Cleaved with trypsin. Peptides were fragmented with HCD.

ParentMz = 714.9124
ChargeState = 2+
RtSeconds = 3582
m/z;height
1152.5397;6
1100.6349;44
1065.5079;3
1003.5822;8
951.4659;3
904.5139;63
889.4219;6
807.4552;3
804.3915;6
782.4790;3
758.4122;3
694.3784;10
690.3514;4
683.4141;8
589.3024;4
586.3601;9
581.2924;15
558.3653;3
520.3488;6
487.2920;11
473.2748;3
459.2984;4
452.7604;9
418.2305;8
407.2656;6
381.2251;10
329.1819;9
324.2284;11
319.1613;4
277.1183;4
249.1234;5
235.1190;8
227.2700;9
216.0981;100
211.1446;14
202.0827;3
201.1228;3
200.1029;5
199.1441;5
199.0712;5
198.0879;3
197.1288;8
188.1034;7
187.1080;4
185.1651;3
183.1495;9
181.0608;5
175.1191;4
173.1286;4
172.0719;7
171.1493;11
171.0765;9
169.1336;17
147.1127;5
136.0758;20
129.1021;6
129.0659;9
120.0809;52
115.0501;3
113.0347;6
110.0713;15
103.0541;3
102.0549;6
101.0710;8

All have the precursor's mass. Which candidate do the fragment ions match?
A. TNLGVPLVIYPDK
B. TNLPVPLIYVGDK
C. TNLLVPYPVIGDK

Final answer: B, TNLPVPLIYVGDK. Match counts for b and y ions: 4 for A, 12 for B and 5 for C.

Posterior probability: 0.99
Fragment ions:
129.1021: y1-H2O
136.0758: immonium Y
147.1127: y1
169.1336: internal PV-CO
183.1495: internal LP-CO
188.1034: a2
197.1288: internal PV
198.0879: b2-H2O
199.0712: b2-NH3
211.1446: internal LP
216.0981: b2
319.1613: y3
324.2284: internal PLI
329.1819: b3
407.2656: internal LPVP
418.2305: y4
452.7604: y8++
487.2920: internal PLIY
520.3488: internal PVPLI
581.2924: y5
586.3601: internal PLIYV
683.4141: internal PVPLIY
694.3784: y6
807.4552: y7
904.5139: y8
1003.5822: y9
1100.6349: y10